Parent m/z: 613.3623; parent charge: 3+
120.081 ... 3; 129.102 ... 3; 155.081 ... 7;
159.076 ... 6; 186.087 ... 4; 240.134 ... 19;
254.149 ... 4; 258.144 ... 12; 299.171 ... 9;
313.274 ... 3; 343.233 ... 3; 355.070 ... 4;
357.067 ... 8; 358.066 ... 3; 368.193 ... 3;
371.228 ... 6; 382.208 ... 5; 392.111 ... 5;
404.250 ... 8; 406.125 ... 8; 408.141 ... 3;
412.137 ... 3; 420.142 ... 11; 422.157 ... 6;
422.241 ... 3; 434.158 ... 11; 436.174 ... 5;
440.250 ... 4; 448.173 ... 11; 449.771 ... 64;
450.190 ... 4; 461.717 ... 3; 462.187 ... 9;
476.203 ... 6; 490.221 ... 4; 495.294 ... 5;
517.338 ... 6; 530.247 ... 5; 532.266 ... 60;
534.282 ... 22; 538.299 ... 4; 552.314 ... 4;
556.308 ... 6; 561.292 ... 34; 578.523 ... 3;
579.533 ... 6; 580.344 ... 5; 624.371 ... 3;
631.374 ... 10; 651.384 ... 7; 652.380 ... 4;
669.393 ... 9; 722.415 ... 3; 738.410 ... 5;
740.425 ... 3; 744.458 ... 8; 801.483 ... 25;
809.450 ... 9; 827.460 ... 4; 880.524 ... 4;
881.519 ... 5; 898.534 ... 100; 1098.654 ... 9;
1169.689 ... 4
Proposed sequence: ASVLGQLASLPGLNLGSLK 0.99
PTMs: none
Theoretical neutral mass: 1837.0673 Da
Source protein: Complexin-3 (CPLX3, Q8WVH0)
Position in protein: 120-138
Organism: Homo sapiens
Residues whose order the peaks leave open: A1-S2, G5-Q6, G16-K19
What each peak is:
y4 404.25
y5 517.34
y6 631.37
y7 744.46
y8 801.48
y9 898.53
y9(2+) 449.77
y11 1098.65
y12 1169.69
b2 159.08
b3 258.14
b4 371.23
b6 556.31
b7 669.39
b8 740.43
b9 827.46
y1-H2O 129.10
y9-H2O 880.52
b3-H2O 240.13
b6-H2O 538.30
b7-H2O 651.38
b8-H2O 722.42
b9-H2O 809.45
a4 343.23
internal-PG 155.08
internal-GQ 186.09
internal-LGQ 299.17
internal-PGLN 382.21
internal-PGLNL 495.29
internal-PGLNLG 552.31

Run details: Organism: Homo sapiens. Proteins were cut into peptides with trypsin. Ion dissociation was performed by HCD.